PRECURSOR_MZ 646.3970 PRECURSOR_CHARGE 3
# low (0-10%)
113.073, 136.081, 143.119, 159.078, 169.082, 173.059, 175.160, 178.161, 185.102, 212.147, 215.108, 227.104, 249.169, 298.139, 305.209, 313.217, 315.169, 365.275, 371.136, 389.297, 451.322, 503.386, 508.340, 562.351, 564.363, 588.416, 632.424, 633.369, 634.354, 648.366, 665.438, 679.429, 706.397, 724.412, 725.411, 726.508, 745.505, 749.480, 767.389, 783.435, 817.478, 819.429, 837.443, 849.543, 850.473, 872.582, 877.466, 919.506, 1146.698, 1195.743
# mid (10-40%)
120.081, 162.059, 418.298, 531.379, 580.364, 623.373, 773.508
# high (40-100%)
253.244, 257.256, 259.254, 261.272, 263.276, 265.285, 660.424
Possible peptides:
- [+304.2071]-LIELVDTGLVEK[+304.2071] (confident)
Cleavages seen: 9 of 11
Stretches of unproven order: D6-T7, G8-L9
Annotated peaks:
y1 451.322
y2 580.364
y3 679.429
y5 849.543
b1 418.298
b2 531.379
b3 660.424
b4 773.508
b5 872.582
y2-H2O 562.351
a2 503.386
a3 632.424

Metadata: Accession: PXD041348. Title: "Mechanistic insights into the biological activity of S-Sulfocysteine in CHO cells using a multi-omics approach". Sample: Cricetulus griseus. Sample conditions: run type: fraction series; strain: CHO-K1 GS; material: cells; extract: tryptic peptides, high pH reversed-phase fraction; fraction: fraction 3. The protease used was trypsin. Note that the instrument was timsTOF Pro.